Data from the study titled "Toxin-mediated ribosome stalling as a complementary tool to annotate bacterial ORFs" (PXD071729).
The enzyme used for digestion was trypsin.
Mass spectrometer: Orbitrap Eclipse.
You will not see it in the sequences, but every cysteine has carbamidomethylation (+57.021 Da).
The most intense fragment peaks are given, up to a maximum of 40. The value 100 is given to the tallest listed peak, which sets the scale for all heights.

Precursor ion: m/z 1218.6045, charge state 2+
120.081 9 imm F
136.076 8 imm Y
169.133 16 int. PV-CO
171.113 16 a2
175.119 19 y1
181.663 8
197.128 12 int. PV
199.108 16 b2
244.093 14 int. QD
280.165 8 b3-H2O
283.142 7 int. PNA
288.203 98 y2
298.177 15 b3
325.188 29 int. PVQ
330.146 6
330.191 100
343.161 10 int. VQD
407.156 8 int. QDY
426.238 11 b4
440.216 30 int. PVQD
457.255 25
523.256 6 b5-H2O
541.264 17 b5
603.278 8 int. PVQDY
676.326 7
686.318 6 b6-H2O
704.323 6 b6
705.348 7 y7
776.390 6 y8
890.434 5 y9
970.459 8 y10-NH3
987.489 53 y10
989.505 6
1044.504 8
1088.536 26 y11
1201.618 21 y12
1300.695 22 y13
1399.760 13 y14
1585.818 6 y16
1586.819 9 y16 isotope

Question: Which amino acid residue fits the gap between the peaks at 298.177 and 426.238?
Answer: Gap: 128.061 | Match: glutamine (Q) | Residue mass: 128.059

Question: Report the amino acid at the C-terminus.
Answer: R (arginine).

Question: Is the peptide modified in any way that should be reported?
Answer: None to report.

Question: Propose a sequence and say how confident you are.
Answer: TPVQDYFGEVVLTPNASGGTDLR
Confidence in the match: high, 99%